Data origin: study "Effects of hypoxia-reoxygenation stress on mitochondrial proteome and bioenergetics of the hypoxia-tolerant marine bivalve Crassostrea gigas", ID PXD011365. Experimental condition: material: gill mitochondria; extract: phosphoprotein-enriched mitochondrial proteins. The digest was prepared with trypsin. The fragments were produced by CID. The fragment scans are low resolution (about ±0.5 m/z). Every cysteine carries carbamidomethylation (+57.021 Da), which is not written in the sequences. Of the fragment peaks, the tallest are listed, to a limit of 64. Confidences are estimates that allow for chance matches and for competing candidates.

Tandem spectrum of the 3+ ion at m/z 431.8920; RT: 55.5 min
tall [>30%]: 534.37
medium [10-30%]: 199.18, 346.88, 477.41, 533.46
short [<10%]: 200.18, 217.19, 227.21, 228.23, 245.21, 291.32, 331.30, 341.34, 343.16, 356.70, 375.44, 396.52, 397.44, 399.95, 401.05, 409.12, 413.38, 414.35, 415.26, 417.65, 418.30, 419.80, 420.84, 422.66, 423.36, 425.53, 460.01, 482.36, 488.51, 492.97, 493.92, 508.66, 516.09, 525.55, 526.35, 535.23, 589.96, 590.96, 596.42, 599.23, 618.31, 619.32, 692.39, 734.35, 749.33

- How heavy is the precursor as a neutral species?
  Applying (m/z − 1.00728) × 3 yields 1292.654 Da.

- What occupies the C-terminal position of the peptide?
  K, that is, lysine.

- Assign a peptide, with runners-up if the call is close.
  1. LINPCDLHPSK (confidence 99%)

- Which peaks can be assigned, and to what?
  a2+ at 199.18, b2+ at 227.21, b3+ at 341.34, y7-H2O++ at 419.80, y8++ at 477.41, y9++ at 534.37, y10++ at 590.96

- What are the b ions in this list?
  b2 and b3.

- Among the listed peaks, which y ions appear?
  y8, y9 and y10.

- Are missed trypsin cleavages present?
  Missed sites: 0.